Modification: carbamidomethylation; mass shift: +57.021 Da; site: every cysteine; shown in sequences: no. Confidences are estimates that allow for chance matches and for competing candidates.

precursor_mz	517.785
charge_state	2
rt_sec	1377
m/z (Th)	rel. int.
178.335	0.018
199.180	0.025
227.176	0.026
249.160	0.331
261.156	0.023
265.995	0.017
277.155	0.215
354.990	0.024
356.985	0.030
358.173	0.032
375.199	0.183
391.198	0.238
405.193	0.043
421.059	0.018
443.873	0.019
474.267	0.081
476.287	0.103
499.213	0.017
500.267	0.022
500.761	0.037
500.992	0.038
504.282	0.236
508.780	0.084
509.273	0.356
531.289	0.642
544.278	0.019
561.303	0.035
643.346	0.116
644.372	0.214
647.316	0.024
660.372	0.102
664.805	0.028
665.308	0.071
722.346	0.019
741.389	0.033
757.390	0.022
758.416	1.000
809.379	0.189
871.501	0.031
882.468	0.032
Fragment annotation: 261.156 (y2), 375.199 (y3), 474.267 (y4), 531.289 (y5), 644.372 (y6), 758.416 (y7), 871.501 (y8), 277.155 (b2), 391.198 (b3), 504.282 (b4), 561.303 (b5), 660.372 (b6), 358.173 (y3-17), 741.389 (y7-17), 544.278 (b5-17), 643.346 (b6-17), 757.390 (b7-17), 249.160 (a2), 476.287 (a4), 508.780 (p-18^2), 509.273 (p-17^2)
Sequence: YLNIGVNNK
How sure: 50%
Could also be: YLNLGVNNK (prob. 50%)
Leucine and isoleucine cannot be told apart here.

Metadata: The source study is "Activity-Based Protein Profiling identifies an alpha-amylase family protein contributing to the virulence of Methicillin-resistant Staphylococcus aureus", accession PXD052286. The origin of the sample is Staphylococcus aureus. The sample: strain: USA300 JE2; material: cells; medium: tryptic soy agar with 100 mM MgCl2; time: 24 h growth; extract: streptavidin enrichment of probe-labelled proteins. The digestion used trypsin. Data were collected with CID fragmentation on LTQ Orbitrap.